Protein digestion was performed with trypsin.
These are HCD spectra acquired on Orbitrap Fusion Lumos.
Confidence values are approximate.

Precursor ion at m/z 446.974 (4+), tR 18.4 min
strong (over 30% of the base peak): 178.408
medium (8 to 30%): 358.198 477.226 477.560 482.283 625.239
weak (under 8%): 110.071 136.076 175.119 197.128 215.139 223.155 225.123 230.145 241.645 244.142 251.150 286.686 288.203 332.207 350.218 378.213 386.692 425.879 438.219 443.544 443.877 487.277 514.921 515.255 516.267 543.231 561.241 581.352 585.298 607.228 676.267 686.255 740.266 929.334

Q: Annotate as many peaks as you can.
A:
110.071,imm(H)
136.076,imm(Y)
175.119,y1
215.139,a2
225.123,b2-H2O
241.645,y4++
288.203,y2
443.544,y11+++
443.877,y11+++ M+1
477.226,y12+++
477.560,y12+++ M+1
482.283,y4
514.921,y13+++
515.255,y13+++ M+1
516.267,y9++
581.352,y5

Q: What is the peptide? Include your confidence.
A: ELLTC[Carbamidomethyl]HSAEYVGHLR
Chance of being right: 99%

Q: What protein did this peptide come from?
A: Protein deacetylase HDAC6 (HDAC6, Q9UBN7), residues 535 to 549.